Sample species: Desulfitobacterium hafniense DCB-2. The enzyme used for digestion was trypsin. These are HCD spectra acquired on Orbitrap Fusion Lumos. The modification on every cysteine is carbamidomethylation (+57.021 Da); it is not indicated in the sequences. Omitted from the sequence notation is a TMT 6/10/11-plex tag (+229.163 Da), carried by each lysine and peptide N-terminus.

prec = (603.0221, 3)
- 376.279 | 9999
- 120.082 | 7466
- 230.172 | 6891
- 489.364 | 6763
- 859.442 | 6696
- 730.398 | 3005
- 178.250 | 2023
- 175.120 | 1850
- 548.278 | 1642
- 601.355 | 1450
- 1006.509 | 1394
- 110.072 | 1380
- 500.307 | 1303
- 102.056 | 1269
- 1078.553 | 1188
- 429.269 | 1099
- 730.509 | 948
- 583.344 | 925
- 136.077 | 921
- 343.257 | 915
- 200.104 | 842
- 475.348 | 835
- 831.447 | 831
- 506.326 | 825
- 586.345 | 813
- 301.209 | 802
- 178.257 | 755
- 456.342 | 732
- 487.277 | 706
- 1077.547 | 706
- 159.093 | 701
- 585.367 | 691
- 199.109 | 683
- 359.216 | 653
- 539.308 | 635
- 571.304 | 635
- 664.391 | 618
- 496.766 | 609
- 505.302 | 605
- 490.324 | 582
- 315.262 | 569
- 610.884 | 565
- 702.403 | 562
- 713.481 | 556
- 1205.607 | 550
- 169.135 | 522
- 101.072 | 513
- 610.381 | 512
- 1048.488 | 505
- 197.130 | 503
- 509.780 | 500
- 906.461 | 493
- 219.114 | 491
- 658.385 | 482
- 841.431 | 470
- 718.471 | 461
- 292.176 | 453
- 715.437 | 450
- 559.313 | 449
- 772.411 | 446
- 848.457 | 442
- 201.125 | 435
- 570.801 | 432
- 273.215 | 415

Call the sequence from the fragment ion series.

Precursor neutral mass is 1806.044 Da (m/z 603.0221, charge state 3+).

y fragments, read from the C-terminus, starting with one water and one proton (19.018):
y1 376.279: +357.261 = K(+229.16)
y2 489.364: +113.085 = L/I
y4 730.509: +241.145 = possibly L/I + Q (order not shown)
End of the y ladder to MH+: 1076.54 = a gap of unknown composition

b ladder as read from the N-terminus, with a proton (1.007) as the base:
b1 301.209: +300.202 = A with the terminal +229.16
b2 429.269: +128.060 = Q
b3 500.307: +71.038 = A
b4 601.355: +101.048 = T
b5 730.398: +129.043 = E
b6 859.442: +129.044 = E
b7 1006.509: +147.067 = F
b8 1077.547: +71.038 = A
b9 1205.607: +128.060 = Q
Going from the last b ion to the whole peptide (MH+ minus water): 583.43 = a gap of unknown composition

Given the precursor mass, the b ion at 1205.607 and the y ion at 489.364 break bonds that are 113.09 apart: L/I

Matched to AQATEEFAQILK, 1806.029 Da calc. Caveat: nothing in these steps tells L from I.

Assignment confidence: high
Labelled peaks:
ion	m/z
y1	376.279
imm. F	120.082
cleaved tag	230.172
y2	489.364
b6	859.442
b5	730.398
b4	601.355
b7	1006.509
b3	500.307
imm. E	102.056
b2	429.269
y4	730.509
b4-H2O	583.344
internal QA	200.104
a6	831.447
b1	301.209
b8	1077.547
a5	702.403
y4-NH3	713.481
b9	1205.607
imm. Q	101.072
internal FA	219.114
b6-H2O	841.431
a1	273.215